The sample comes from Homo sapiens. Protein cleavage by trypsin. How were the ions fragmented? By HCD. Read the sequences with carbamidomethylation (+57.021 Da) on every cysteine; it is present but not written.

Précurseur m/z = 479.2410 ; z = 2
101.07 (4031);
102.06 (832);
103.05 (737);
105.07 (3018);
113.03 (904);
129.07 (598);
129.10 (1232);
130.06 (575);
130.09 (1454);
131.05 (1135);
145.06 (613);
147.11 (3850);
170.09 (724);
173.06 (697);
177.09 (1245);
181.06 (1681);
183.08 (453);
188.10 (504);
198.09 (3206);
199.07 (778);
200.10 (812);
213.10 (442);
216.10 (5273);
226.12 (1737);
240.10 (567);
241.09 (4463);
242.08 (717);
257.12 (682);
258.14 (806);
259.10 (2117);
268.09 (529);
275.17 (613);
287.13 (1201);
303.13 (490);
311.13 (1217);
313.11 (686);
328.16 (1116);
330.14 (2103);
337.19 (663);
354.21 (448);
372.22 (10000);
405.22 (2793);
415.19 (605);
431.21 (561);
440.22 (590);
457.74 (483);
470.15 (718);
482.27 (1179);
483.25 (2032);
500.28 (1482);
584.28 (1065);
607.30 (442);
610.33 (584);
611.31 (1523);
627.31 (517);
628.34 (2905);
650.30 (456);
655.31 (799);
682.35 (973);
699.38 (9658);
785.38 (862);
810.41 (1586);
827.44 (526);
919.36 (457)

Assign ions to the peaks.
147.11 is y1; 275.17 is y2; 372.22 is y3; 500.28 is y4; 628.34 is y5; 699.38 is y6; 827.44 is y7; 131.05 is b1; 259.10 is b2; 330.14 is b3; 129.10 is y1-H2O; 130.09 is y1-NH3; 258.14 is y2-NH3; 354.21 is y3-H2O; 482.27 is y4-H2O; 483.25 is y4-NH3; 611.31 is y5-NH3; 682.35 is y6-NH3; 810.41 is y7-NH3; 241.09 is b2-H2O; 242.08 is b2-NH3; 313.11 is b3-NH3; 103.05 is a1; 200.10 is internal-QA; 226.12 is internal-QP; 257.12 is internal-QQ; 328.16 is internal-QAQ; 101.07 is Q immonium

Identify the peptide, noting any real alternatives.
[+43.0058]-SQAQQPQK 0.99

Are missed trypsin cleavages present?
No missed cleavages.

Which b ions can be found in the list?
b1, b2 and b3.

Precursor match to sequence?
The m/z should be 479.2411 in theory, so the error is -0.1 ppm.

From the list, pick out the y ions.
y1, y2, y3, y4, y5, y6 and y7.